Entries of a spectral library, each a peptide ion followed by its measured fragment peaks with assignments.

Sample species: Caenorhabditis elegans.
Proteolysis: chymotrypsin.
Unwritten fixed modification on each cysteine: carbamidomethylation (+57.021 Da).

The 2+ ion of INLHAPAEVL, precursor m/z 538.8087
110.071 11 imm H
120.081 47
129.102 57
132.102 35 y(1)
143.118 15
156.077 14
166.086 27
169.097 7
171.113 8
183.113 13
183.149 9
188.071 23
191.118 8
197.128 24
199.181 9
201.124 14
205.097 9
209.104 12
210.160 9
214.155 8
215.139 21
225.123 9
225.171 81
228.134 22 b(2)
231.171 19 y(2)
233.165 9
235.119 8
240.134 12 internal-APA
243.134 21
253.130 21
253.166 39
263.139 19
297.156 14
299.172 9
310.140 7
313.187 8
319.185 10
322.188 10 internal-LHA
324.203 54
341.219 9 b(3)
381.209 7
409.293 62
436.231 18 internal-NLHA
437.288 100
450.283 18 a(4)
458.298 10
478.274 41 b(4)
510.315 14
521.319 20 a(5)
521.357 10
531.289 8
536.321 9
549.315 98 b(5)
559.284 16
583.357 9
651.348 13
717.406 20 b(7)
733.364 18
748.438 22
779.445 17
818.452 8 a(8)
835.429 9
846.449 66 b(8)
849.418 11
ID confidence: 99%

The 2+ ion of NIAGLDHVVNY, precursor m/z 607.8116
120.081 9
129.102 17
136.075 20 imm Y
141.102 7
155.118 11
157.133 6
165.055 6
166.087 8
173.129 5
182.081 6 y(1)
183.113 21
183.150 6
185.128 11
187.144 15
197.128 4
200.139 100 a(2)
209.092 4
211.144 4
214.119 5
219.134 6
228.134 25 b(2)
230.114 7
237.135 7
240.134 5
247.111 11
253.093 4
262.072 8
279.098 6 y(2)-NH3
296.125 5 y(2)
299.173 5 b(3)
352.162 8 internal-DHV
395.205 6
423.200 9 internal-GLDH
451.230 4 internal-DHVV
466.243 10
477.248 4
494.237 19
494.274 11
514.239 11
522.270 14
559.280 4
565.310 20
585.277 5
593.306 39
605.309 4
609.817 5
621.337 9
631.321 5 y(5)
664.377 4
686.322 4
692.375 16
702.391 14
721.362 6 b(7)
736.361 5
739.345 4
806.420 9
807.403 10
820.434 9 b(8)
912.530 12
916.458 5 y(8)
952.424 5
987.493 13 y(9)
999.562 12
1034.532 5
ID confidence: 99%

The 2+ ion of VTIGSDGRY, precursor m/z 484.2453
110.071 5
120.081 3
128.107 13
129.066 1
129.102 20
131.081 3
136.076 3 imm Y
138.091 3
143.118 2 internal-IG-CO
147.076 2
155.118 3
159.076 5
166.086 2
169.097 2
169.134 2
171.113 3 internal-IG
173.092 2
173.128 33 a(2)
182.081 2 y(1)
183.113 11 b(2)-H2O
186.087 2
187.144 23 internal-TI-CO
188.070 2
197.103 3
197.129 4 internal-TI-H2O
201.123 22 b(2)
214.130 2 internal-GR
215.139 5 internal-TI
225.098 3
232.140 8
240.134 2
244.129 3
282.181 2
296.197 3 b(3)-H2O
312.130 4
321.156 4 y(2)-NH3
378.177 2 y(3)-NH3
395.204 49 y(3)
399.161 2
428.287 12
434.200 2
438.173 2
456.184 3
473.211 4
491.221 16
510.230 5 y(4)
543.289 2
586.295 3
597.263 13 y(5)
604.305 14
619.248 2
624.408 5
636.273 6 y(6)-H2O
654.284 100 y(6)
690.356 5
705.351 3
736.326 2
749.357 4 y(7)-H2O
767.368 56 y(7)
824.392 2
850.403 2 y(8)-H2O
868.415 19 y(8)
873.385 2
878.397 3
ID confidence: 99%